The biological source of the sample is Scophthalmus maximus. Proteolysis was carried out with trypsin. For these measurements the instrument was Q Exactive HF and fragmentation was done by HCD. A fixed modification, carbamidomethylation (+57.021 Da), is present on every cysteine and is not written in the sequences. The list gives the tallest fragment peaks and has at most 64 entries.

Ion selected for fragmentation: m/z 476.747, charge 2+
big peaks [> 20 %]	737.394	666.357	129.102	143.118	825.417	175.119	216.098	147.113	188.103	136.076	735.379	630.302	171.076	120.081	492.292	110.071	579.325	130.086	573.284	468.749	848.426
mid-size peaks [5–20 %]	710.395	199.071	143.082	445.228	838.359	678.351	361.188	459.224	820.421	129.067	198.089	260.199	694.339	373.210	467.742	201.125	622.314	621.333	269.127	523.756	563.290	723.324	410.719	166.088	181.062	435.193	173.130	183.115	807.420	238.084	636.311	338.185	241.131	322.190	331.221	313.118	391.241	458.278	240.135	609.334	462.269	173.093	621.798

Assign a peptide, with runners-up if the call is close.
NTASSGFIR
Match probability: 99%
Runners-up: none found

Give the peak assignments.
immonium F (120.081), y1+ (175.119), a2+ (188.103), b2-H2O+ (198.089), b2-NH3+ (199.071), b2+ (216.098), b3-H2O+ (269.127), y8-H2O++ (410.719), p-H2O++ (467.742), y4+ (492.292), y5+ (579.325), y6+ (666.357), y7+ (737.394)

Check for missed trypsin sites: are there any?
None.

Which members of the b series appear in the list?
b2.

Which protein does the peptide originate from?
protein-tyrosine-phosphatase (SMAX5B_018392, A0A2U9C8F2), residues 1286 to 1294 (not unique: other genes encoding it, 2).

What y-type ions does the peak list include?
y1, y4, y5, y6 and y7.